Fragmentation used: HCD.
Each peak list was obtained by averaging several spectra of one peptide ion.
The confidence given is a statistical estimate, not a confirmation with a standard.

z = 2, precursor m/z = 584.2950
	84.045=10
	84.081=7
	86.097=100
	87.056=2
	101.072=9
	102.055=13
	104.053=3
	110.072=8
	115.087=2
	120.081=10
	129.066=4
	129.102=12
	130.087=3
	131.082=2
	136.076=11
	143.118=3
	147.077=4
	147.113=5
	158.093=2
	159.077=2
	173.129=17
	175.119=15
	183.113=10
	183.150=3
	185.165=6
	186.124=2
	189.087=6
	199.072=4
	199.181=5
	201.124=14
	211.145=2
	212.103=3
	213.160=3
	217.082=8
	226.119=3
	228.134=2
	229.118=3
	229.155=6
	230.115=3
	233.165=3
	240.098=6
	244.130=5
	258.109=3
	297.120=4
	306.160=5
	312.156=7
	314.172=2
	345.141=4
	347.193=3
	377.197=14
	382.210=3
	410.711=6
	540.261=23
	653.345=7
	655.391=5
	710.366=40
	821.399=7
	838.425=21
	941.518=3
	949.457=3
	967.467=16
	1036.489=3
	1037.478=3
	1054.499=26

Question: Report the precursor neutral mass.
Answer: That works out to 1166.575 Da: (m/z − 1.00728) × 2.

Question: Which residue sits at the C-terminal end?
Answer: Residue: arginine (R).

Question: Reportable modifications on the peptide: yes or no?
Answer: No, none.

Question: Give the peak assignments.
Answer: 175.12: y1, 306.16: y2, 377.20: y3, 540.26: y4, 653.35: y5, 710.37: y6, 838.43: y7, 967.47: y8, 1054.50: y9, 201.12: b2, 158.09: y1-NH3, 821.40: y7-NH3, 949.46: y8-H2O, 1036.49: y9-H2O, 1037.48: y9-NH3, 183.11: b2-H2O, 312.16: b3-H2O, 173.13: a2, 189.09: int. SE-CO, 199.07: int. SE-H2O, 217.08: int. SE, 230.12: int. EQ-CO, 240.10: int. EQ-H2O, 258.11: int. EQ, 345.14: int. SEQ, 84.05: Imm-E-H2O, 86.10: Imm-L/I, 101.07: Imm-Q, 102.06: Imm-E, 104.05: Imm-M, 136.08: Imm-Y

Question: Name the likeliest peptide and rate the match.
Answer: ISEQGLYAMR (confident)

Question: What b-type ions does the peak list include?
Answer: b2.

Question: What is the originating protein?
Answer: Protein YfdX (yfdX, P76520), residues 49 to 58.